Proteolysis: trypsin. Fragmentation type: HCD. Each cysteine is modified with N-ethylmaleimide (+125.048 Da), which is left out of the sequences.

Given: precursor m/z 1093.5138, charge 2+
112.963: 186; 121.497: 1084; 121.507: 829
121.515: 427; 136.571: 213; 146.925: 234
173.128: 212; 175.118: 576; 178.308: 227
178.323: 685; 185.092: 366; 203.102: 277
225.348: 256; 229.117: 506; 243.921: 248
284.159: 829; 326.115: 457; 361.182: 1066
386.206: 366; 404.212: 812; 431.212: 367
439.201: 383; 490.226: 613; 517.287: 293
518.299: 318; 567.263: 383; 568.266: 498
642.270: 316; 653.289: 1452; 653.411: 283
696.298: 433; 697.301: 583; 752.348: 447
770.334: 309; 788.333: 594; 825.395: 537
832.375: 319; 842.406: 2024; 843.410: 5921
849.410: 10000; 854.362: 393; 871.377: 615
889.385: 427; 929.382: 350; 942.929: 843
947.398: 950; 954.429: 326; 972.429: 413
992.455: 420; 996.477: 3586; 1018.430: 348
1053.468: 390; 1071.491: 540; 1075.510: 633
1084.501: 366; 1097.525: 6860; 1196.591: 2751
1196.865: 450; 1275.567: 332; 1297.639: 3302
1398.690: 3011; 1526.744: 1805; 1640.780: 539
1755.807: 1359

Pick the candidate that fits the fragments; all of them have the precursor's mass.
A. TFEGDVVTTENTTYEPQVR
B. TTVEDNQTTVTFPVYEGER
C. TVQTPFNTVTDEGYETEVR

Answer: B
b and y ions matched in the spectrum: 2 for A, 20 for B and 1 for C.

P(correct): 99%
Identified fragments: 175.118 y1 | 185.092 b2-H2O | 203.102 b2 | 229.117 int. VE | 284.159 b3-H2O | 361.182 y3 | 431.212 b4 | 490.226 y4 | 642.270 b6-H2O | 653.289 y5 | 752.348 y6 | 770.334 b7-H2O | 788.333 b7 | 832.375 y7-NH3 | 849.410 y7 | 871.377 b8-H2O | 889.385 b8 | 942.929 y16++ | 972.429 b9-H2O | 992.455 y17++ | 996.477 y8 | 1071.491 b10-H2O | 1084.501 parent-H2O++ | 1097.525 y9 | 1196.591 y10 | 1297.639 y11 | 1398.690 y12 | 1526.744 y13 | 1640.780 y14 | 1755.807 y15